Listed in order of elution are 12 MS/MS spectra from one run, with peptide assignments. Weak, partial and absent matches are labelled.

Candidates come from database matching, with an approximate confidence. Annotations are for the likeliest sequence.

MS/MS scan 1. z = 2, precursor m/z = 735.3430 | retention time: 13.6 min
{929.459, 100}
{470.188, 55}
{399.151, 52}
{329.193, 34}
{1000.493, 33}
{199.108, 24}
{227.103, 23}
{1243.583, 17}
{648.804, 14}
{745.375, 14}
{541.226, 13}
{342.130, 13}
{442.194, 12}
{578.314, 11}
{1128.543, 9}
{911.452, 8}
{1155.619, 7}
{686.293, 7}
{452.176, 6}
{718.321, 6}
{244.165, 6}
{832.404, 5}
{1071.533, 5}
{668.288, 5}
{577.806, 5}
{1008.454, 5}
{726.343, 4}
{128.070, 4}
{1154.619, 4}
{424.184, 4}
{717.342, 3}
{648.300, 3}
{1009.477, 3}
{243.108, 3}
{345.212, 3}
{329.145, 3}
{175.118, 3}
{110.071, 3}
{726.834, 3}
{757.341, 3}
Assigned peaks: 929.459 (y(9)); 470.188 (b(5)); 399.151 (b(4)); 1000.493 (y(10)); 199.108 (a(2)); 227.103 (b(2)); 1243.583 (y(13)); 745.375 (y(7)); 541.226 (b(6)); 342.130 (b(3)); 442.194 (a(5)); 911.452 (y(9)-H2O); 452.176 (b(5)-H2O); 244.165 (y(2)); 832.404 (y(8)); 1071.533 (y(11)); 726.343 (precursor-H2O 2+); 345.212 (y(3)); 726.834 (precursor-NH3 2+)
Sequences that fit:
1. [Delta:H(2)C(2)]-AEDGAAPSPSSETPK, good
Monoisotopic mass: 1468.6682 Da | Intensity explained: 74% | Protein: Myristoylated alanine-rich C-kinase substrate (Marcks, P26645) | Location: 131-145 | Neutral mass: 1468.671 Da

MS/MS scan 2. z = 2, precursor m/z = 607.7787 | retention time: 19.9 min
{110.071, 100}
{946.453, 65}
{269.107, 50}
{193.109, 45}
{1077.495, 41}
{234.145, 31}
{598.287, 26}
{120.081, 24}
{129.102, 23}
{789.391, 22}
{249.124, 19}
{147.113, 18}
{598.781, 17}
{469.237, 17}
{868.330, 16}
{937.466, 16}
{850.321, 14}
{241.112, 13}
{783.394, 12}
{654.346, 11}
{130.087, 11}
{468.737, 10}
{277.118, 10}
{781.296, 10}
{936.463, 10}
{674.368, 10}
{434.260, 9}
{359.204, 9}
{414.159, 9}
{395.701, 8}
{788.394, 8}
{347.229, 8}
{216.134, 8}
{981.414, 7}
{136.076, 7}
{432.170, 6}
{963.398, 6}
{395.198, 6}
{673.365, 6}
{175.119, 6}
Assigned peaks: 110.071 (immonium H); 946.453 (y(8)); 269.107 (b(2)); 1077.495 (y(9)); 234.145 (y(2)); 129.102 (y(1)-H2O); 147.113 (y(1)); 868.330 (b(7)); 850.321 (b(7)-H2O); 241.112 (a(2)); 783.394 (y(7)); 654.346 (y(6)); 130.087 (y(1)-NH3); 781.296 (b(6)); 434.260 (y(4)); 414.159 (b(3)-H2O); 347.229 (y(3)); 216.134 (y(2)-H2O); 981.414 (b(8)); 136.076 (immonium Y); 432.170 (b(3)); 963.398 (b(8)-H2O)
Sequences that fit:
1. HMYEGYSLSK, firm
Monoisotopic mass: 1213.5438 Da | Intensity explained: 64% | Neutral mass: 1213.543 Da

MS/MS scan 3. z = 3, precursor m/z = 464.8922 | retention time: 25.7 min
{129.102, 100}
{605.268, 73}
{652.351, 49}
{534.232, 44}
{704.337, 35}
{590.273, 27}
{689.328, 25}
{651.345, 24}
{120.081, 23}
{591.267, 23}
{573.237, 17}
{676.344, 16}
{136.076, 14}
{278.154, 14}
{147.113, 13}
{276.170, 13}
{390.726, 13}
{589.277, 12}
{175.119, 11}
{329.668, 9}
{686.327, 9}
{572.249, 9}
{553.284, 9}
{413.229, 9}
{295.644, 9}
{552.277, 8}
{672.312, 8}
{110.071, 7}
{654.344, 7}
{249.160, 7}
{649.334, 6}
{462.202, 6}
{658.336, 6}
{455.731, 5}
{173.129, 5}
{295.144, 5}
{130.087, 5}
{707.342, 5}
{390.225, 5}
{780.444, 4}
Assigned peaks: 129.102 (y(1)-H2O); 605.268 (b(5)); 534.232 (b(4)); 704.337 (b(6)); 689.328 (y(6)); 120.081 (immonium F); 573.237 (y(5)-NH3); 676.344 (a(6)); 278.154 (y(2)); 147.113 (y(1)); 686.327 (b(6)-H2O); 572.249 (y(5)-H2O); 462.202 (y(4)); 130.087 (y(1)-NH3)
Sequences that fit:
1. RFDDAVVQSD[Dehydrated]MK, tentative
2. RFDDAVVQS[Dehydrated]DMK, tentative
The fragments leave the site open.
Protein: Heat shock cognate 71 kDa protein (Hspa8, P63017) | Location: 77-88 | Neutral mass: 1391.655 Da

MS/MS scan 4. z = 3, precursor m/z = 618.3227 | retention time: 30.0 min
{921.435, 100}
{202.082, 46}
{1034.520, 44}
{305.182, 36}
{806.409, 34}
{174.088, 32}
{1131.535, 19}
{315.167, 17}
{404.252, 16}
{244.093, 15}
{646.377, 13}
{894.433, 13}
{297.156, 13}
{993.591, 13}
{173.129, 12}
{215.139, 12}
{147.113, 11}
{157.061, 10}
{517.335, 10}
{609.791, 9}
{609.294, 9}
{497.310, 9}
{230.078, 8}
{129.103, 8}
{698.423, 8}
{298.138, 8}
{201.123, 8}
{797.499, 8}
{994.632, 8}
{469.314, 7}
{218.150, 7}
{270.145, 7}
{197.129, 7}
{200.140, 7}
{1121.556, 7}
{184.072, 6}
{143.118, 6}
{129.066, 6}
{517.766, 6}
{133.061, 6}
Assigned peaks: 215.139 (a(2)); 147.113 (y(1)); 497.310 (y(9) 2+); 129.103 (y(1)-H2O); 698.423 (y(6)); 797.499 (y(7)); 469.314 (y(4))
Sequences that fit:
1. ELN[Deamidated]NVC[Carbamidomethyl]EPVVTQPKPK, speculative
2. ELNN[Deamidated]VC[Carbamidomethyl]EPVVTQPKPK, speculative
The fragments leave the site open.
Neutral mass: 1851.946 Da

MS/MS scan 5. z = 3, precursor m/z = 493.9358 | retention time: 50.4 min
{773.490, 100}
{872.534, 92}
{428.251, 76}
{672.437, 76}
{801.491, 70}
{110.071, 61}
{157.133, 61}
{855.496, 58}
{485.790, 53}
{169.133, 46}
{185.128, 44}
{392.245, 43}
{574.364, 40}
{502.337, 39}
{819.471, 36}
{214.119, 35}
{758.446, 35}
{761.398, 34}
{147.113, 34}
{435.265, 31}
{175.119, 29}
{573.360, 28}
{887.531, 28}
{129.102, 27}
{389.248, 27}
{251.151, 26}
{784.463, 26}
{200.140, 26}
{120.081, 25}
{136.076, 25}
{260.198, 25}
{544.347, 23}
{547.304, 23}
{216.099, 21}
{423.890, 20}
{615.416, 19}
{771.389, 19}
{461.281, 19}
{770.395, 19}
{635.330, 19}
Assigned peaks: 110.071 (immonium H); 175.119 (y(1)); 120.081 (immonium F); 547.304 (y(4)); 423.890 (y(10) 3+); 461.281 (b(4)); 635.330 (y(10) 2+)
Sequences that fit:
1. PLHLSFTHLVC[Carbamidomethyl]R, tentative
Neutral mass: 1478.786 Da

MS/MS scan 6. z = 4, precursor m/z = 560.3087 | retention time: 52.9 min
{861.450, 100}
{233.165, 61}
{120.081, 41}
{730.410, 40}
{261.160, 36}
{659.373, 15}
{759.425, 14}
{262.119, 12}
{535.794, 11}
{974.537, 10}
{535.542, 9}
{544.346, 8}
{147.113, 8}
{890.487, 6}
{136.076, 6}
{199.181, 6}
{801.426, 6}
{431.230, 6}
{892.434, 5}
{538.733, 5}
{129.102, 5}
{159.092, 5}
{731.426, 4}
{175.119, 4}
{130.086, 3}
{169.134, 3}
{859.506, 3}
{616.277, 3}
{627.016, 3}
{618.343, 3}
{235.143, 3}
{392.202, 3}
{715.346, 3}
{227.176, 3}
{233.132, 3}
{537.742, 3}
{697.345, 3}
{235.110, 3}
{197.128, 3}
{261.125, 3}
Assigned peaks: 535.794 (y(19) 4+ isotope); 535.542 (y(19) 4+); 147.113 (y(1)); 890.487 (y(16) 2+); 136.076 (immonium Y); 129.102 (y(1)-H2O); 130.086 (y(1)-NH3); 169.134 (a(2)); 627.016 (y(17) 3+); 197.128 (b(2))
Sequences that fit:
1. VPYVDEEGNLVKPLRPN[Deamidated]GIK, tentative
2. VPYVDEEGN[Deamidated]LVKPLRPNGIK, speculative
The fragments leave the site open.
Neutral mass: 2237.206 Da

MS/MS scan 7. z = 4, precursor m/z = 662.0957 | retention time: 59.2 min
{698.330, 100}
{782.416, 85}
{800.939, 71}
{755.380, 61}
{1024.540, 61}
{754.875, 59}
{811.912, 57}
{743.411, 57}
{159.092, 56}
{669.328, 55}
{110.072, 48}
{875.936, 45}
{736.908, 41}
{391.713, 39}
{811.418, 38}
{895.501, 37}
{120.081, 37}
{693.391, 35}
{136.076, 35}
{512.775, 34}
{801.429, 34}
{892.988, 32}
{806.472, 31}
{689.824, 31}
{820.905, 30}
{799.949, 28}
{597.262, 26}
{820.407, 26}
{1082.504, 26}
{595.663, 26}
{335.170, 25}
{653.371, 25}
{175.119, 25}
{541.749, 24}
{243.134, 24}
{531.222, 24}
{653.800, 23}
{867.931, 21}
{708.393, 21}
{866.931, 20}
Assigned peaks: 698.330 (y(13) 2+); 782.416 (b(7)); 755.380 (y(14) 2+ isotope); 1024.540 (b(9)); 754.875 (y(14) 2+); 811.912 (y(15) 2+ isotope); 669.328 (b(6)); 110.072 (immonium H); 875.936 (y(16) 2+); 391.713 (b(7) 2+); 811.418 (y(15) 2+); 895.501 (b(8)); 512.775 (b(9) 2+); 689.824 (y(13)-NH3 2+); 335.170 (b(6) 2+); 243.134 (int LE); 866.931 (y(16)-H2O 2+)
Sequences that fit:
1. ASRPEQLLELLGSDHSLHHNHAAL, good
Monoisotopic mass: 2644.3470 Da | Intensity explained: 52% | Protein: FAST kinase domain-containing protein 4 (Tbrg4, Q91YM4) | Location: 77-100 | Neutral mass: 2644.354 Da

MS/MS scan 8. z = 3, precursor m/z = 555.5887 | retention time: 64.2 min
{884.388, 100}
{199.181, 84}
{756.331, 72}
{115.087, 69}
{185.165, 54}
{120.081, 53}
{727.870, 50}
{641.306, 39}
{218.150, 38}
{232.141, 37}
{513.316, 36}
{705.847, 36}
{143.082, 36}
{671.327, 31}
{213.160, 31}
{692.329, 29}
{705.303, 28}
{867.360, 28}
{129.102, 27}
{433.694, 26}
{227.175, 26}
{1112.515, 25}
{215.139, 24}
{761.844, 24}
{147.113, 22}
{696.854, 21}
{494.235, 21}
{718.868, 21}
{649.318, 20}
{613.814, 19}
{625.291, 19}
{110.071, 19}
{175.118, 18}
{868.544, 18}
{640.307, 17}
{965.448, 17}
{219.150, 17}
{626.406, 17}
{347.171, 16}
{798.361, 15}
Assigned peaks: 115.087 (a(2)); 120.081 (immonium F); 218.150 (y(2)); 143.082 (b(2)); 692.329 (y(6)); 705.303 (y(11) 2+); 129.102 (y(1)-H2O); 1112.515 (y(9)); 761.844 (y(12) 2+); 147.113 (y(1)); 625.291 (y(10) 2+); 110.071 (immonium H); 965.448 (y(8))
Sequences that fit:
1. AALC[Carbamidomethyl]HFC[Carbamidomethyl]IDMLN[Deamidated]AK, good
Monoisotopic mass: 1663.7521 Da | Intensity explained: 31% | Protein: Alpha-soluble NSF attachment protein (Napa, Q9DB05) | Location: 209-222 | Neutral mass: 1663.744 Da

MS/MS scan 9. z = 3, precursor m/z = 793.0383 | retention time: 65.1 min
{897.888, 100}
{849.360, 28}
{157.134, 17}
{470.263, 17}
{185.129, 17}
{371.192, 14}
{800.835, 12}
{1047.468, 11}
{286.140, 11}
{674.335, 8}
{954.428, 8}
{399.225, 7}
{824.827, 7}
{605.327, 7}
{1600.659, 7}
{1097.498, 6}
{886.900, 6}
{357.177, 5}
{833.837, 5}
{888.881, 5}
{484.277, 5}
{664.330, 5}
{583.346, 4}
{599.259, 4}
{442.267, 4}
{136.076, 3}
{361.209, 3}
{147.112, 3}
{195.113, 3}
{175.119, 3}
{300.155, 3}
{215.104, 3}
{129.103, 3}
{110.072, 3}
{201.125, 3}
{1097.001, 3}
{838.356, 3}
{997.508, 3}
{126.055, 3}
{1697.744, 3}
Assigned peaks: 897.888 (y(16) 2+); 849.360 (y(15) 2+); 157.134 (a(2)); 470.263 (b(5)); 185.129 (b(2)); 800.835 (y(14) 2+); 1047.468 (y(19) 2+); 286.140 (int VDA); 674.335 (y(6)); 954.428 (y(17) 2+); 399.225 (b(4)); 1600.659 (y(14)); 1097.498 (y(20) 2+ isotope); 888.881 (y(16)-H2O 2+); 583.346 (b(6)); 442.267 (a(5)); 361.209 (y(3)); 147.112 (y(1)); 195.113 (int PP); 300.155 (int DAL); 215.104 (int VD); 129.103 (y(1)-H2O); 201.125 (int SL); 1097.001 (y(20) 2+)
Sequences that fit:
1. AIVDALPPPC[Carbamidomethyl]ESAC[Carbamidomethyl]SLPTDVDK, carrying a sodium ion in place of a proton (+21.982 Da) at an undetermined site, tentative
Neutral mass: 2376.093 Da

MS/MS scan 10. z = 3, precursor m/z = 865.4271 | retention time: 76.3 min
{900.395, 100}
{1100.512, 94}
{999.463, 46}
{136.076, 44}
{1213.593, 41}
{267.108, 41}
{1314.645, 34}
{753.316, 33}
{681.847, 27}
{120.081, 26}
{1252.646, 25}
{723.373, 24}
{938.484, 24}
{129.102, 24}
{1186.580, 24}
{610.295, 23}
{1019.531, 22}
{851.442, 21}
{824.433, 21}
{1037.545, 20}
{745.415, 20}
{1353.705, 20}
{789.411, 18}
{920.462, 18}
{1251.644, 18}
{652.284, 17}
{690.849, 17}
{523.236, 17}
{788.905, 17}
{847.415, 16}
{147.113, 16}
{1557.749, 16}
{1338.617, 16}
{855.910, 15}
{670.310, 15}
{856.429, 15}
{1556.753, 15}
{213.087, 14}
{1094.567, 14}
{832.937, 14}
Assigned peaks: 900.395 (y(8)); 1100.512 (y(10)); 999.463 (y(9)); 1213.593 (y(11)); 267.108 (b(2)); 1314.645 (y(12)); 753.316 (y(7)); 681.847 (b(13)-H2O 2+); 120.081 (immonium F); 723.373 (b(6)); 938.484 (b(8)); 129.102 (y(1)-H2O); 610.295 (b(5)); 1019.531 (b(9)-H2O); 851.442 (b(7)); 1037.545 (b(9)); 789.411 (b(15)-NH3 2+); 920.462 (b(8)-H2O); 652.284 (y(6)); 690.849 (b(13) 2+); 523.236 (y(5)); 788.905 (b(15)-H2O 2+); 147.113 (y(1)); 1557.749 (y(15) isotope); 1556.753 (y(15)); 1094.567 (b(10))
Sequences that fit:
1. EHPFVLQSVGGQTLTVFTESSSDK as its M+1 isotope, fair
2. EHPFVLQSVGGQ[Deamidated]TLTVFTESSSDK, speculative
The 1 Da shift has two readings: isotope or deamidation.
Protein: General transcription factor IIF subunit 2 (Gtf2f2, Q8R0A0) | Location: 80-103 | Neutral mass: 2593.259 Da (M+1 peak)

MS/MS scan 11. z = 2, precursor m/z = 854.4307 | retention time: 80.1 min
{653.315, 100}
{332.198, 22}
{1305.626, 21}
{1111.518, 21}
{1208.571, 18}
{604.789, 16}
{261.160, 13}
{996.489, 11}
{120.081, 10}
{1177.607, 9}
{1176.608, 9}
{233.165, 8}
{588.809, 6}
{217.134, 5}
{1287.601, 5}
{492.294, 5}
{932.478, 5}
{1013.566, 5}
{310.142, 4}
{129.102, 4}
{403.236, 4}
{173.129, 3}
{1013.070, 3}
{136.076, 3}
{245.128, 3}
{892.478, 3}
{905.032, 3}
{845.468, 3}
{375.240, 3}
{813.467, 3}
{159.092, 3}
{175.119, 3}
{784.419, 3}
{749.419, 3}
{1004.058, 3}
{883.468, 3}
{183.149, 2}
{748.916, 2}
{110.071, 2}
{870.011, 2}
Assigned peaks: 653.315 (y(12) 2+); 332.198 (b(3)); 1305.626 (y(12)); 1111.518 (y(10)); 1208.571 (y(11)); 604.789 (y(11) 2+); 261.160 (b(2)); 996.489 (y(9)); 120.081 (immonium F); 233.165 (a(2)); 1287.601 (b(13)); 492.294 (y(4)); 310.142 (int PPN[Deamidated]); 403.236 (b(4)); 375.240 (a(4)); 175.119 (y(1))
Sequences that fit:
1. FLAAPPN[Deamidated]GNFADAVFR, firm
Monoisotopic mass: 1706.8417 Da | Intensity explained: 75% | Protein: DnaJ heat shock protein family (Hsp40) member C13 (Dnajc13, D4AFX7) | Location: 361-376 | Neutral mass: 1706.847 Da

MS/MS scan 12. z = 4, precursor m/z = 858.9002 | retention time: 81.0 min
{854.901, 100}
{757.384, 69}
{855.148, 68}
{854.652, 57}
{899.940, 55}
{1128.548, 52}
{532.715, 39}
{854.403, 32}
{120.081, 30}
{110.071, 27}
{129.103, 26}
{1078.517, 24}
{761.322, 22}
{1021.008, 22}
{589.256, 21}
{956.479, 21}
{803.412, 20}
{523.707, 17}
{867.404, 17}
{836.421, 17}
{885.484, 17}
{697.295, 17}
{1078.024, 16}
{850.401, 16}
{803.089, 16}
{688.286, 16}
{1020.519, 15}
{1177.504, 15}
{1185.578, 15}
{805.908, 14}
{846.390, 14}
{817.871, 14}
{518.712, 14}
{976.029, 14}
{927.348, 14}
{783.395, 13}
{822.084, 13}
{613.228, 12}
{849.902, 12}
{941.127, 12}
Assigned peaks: 854.901 (precursor-NH3 4+ isotope); 757.384 (y(6)); 855.148 (precursor-NH3 4+ 2nd isotope); 854.652 (precursor-NH3 4+); 899.940 (y(15) 2+); 1128.548 (y(19) 2+); 532.715 (b(9) 2+); 854.403 (precursor-H2O 4+); 120.081 (immonium F); 110.071 (immonium H); 1078.517 (y(18) 2+ isotope); 761.322 (b(13) 2+); 589.256 (b(10) 2+); 956.479 (y(16) 2+); 523.707 (b(9)-H2O 2+); 885.484 (y(7)); 697.295 (b(12) 2+); 1078.024 (y(18) 2+); 688.286 (b(12)-H2O 2+); 1020.519 (y(17) 2+); 1177.504 (b(10)); 805.908 (y(13) 2+); 817.871 (b(14) 2+); 613.228 (b(6))
Sequences that fit:
1. EGSSHN[Deamidated]WQHITDQIGMFC[Carbamidomethyl]FTGLKPEQVER, fair
Neutral mass: 3431.572 Da

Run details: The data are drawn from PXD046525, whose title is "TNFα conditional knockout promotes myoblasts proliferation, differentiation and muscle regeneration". The analysed material came from Mus musculus. Sample details: material: primary myoblasts; genotype: floxed control (Tnf flox); time: 2 days differentiation; extract: cytoplasmic protein fraction. Digestion enzyme: trypsin. Instrument and fragmentation method: Orbitrap Exploris 480, HCD.